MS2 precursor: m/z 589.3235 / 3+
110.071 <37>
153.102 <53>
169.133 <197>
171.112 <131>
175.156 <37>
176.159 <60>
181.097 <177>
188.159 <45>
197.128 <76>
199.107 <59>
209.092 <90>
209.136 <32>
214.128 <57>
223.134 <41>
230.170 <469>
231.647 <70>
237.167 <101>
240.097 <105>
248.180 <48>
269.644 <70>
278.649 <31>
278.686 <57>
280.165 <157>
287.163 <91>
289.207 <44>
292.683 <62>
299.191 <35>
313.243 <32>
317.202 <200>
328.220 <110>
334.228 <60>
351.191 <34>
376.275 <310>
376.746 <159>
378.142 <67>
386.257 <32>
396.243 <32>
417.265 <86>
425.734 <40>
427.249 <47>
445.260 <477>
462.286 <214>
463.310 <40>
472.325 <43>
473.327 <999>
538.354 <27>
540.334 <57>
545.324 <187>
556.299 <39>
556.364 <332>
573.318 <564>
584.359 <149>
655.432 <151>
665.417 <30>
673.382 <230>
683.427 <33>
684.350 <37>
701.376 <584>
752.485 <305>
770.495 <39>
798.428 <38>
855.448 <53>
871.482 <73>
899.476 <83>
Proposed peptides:
  (tmt)-GSAGAPGIAGAPGFPGPR, 55%
Precursor neutral mass: 1764.949 Da
Peaks accounted for: b5 (573.32), b3 (445.26), cleaved tag (230.17), a5 (545.32), y5++ (287.16), a3 (417.27), y9 (855.45), b3-H2O (427.25), y5-NH3 (556.30), y8 (798.43), y5-NH3++ (278.65)

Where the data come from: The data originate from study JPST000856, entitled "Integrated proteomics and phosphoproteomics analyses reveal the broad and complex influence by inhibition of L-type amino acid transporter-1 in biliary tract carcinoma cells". The sample was taken from Homo sapiens. Four biliary tract cancer cell lines were treated with the LAT1-specific inhibitor JPH203 to examine changes in protein expression and phosphorylation signalling. Treated and control samples of each cell line were labelled with tandem mass tags and analysed as whole proteome and as IMAC-enriched phosphoproteome, each labelled set split into several fractions. Recorded for this sample: strain: KKU-100; material: biliary tract cancer cells; extract: IMAC phosphopeptide enrichment. The protease here was trypsin. Mass spectrometer used: Q Exactive.